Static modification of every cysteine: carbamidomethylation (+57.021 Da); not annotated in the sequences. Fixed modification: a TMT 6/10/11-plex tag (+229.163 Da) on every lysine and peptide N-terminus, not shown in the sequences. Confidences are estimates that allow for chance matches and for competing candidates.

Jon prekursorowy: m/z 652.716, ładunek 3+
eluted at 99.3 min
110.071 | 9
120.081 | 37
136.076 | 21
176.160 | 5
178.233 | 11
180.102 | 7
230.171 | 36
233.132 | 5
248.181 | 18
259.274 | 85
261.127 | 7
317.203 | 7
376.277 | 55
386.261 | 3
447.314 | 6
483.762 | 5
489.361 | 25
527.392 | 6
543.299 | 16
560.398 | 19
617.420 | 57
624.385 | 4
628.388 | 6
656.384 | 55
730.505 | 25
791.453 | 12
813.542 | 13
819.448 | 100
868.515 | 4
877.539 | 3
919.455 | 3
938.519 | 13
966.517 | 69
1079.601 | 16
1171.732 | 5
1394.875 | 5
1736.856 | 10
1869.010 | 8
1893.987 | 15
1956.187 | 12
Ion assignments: imm F = 120.081 | imm Y = 136.076 | tag ion = 230.171 | internal IM(+15.99)-CO = 233.132 | internal IM(+15.99) = 261.127 | b1 = 317.203 | y1 = 376.277 | a2 = 386.261 | y2 = 489.361 | b3 = 543.299 | y3 = 560.398 | y4 = 617.420 | a4 = 628.388 | b4 = 656.384 | y5 = 730.505 | a5 = 791.453 | y6-CH4SO = 813.542 | b5 = 819.448 | y6 = 877.539 | a6 = 938.519 | b6 = 966.517 | b7 = 1079.601
Rank 1: SPELYFIM(+15.99)LGAIK, high
Elemental formula: C87[13C]8H152N16[15N]2O23S
Calculated mass: 1955.1208 Da
Bonds covered: 11 of 12
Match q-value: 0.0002
Protein's organism: Bacillus subtilis
Precursor neutral mass: 1955.126 Da
Order not fixed by the main ion series: P2-E3

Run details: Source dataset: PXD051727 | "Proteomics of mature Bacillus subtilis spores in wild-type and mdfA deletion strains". The sample under study is from Bacillus subtilis PY79. Conditions of this sample: strain: PY79; material: mature spores; extract: high pH reversed-phase peptide fraction; fraction: 7. Cleaved with trypsin. Acquisition instrument: Orbitrap Fusion.